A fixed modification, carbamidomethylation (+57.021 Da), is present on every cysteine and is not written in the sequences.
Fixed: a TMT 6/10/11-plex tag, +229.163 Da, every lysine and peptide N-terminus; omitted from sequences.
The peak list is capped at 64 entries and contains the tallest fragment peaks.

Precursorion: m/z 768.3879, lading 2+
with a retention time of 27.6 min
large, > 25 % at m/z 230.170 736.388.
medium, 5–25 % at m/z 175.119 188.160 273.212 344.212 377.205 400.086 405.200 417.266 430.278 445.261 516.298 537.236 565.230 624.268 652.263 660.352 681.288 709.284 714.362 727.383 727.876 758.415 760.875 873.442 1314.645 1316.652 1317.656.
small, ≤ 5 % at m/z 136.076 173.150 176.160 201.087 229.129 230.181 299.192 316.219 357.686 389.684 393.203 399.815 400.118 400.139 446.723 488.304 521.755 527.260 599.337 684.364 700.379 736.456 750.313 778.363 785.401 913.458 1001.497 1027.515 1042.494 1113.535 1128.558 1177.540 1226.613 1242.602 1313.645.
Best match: NTAM[Oxidation]DAQEALAR
Chance of being right: 99%
Mods: oxidation on M4
Elemental formula: C59[13C]4H107N18[15N]O23S
Explained intensity: 50%
Bond coverage: 8 of 11
Neutral mass: 1534.761 Da
Stretches of unproven order: A6-E8, L10-A11
Labelled peaks: {"y1+": 175.12, "y4+": 430.28, "y7+": 758.42, "y8+": 873.44, "b1+": 344.21, "b2+": 445.26, "b3+": 516.30, "b5+": 778.36, "b9+": 1177.54, "y2-NH3+": 229.13, "y10-CH4SO+": 1027.52, "y11-CH4SO+": 1128.56, "b4-CH4SO+": 599.34, "b5-CH4SO+": 714.36, "b6-CH4SO+": 785.40, "b7-CH4SO+": 913.46, "b8-CH4SO+": 1042.49, "b9-CH4SO+": 1113.54, "a1+": 316.22, "a2+": 417.27, "a3+": 488.30, "parent-CH4SO++": 736.39, "whole tag": 230.17}

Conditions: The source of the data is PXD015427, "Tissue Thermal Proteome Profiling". Species of origin: Rattus norvegicus. The proteins underwent trypsin digestion. The fragmentation method was HCD, and the measurements were made on Q Exactive.